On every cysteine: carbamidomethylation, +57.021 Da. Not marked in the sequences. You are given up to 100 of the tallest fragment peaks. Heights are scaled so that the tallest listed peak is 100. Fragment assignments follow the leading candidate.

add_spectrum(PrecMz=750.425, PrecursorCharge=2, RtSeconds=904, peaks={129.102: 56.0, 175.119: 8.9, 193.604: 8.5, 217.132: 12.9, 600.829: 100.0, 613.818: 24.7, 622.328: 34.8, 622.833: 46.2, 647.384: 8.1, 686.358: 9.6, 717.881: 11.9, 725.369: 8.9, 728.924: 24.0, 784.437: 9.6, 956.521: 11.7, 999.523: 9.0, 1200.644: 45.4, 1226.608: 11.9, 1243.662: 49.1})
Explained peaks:
- 175.119: y1
- 613.818: y10-NH3²⁺
- 622.328: y10²⁺
- 622.833: y10²⁺ iso1
- 647.384: y5
- 784.437: y6
- 999.523: y8
- 1226.608: y10-NH3
- 1243.662: y10
Hits:
1. KKPFSQHK[Carbamyl]TSLR	35%
Precursor neutral mass: 1498.835 Da

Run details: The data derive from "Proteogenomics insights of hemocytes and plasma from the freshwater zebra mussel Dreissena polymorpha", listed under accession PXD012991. Organism of origin: Dreissena polymorpha. Proteogenomic study of zebra mussel hemolymph combining RNA-seq-derived protein databases with shotgun proteomics to discover immune proteins in hemocytes and plasma. Four hemolymph-derived protein samples were analysed. Proteolysis was carried out with trypsin. The spectra were recorded on Q Exactive.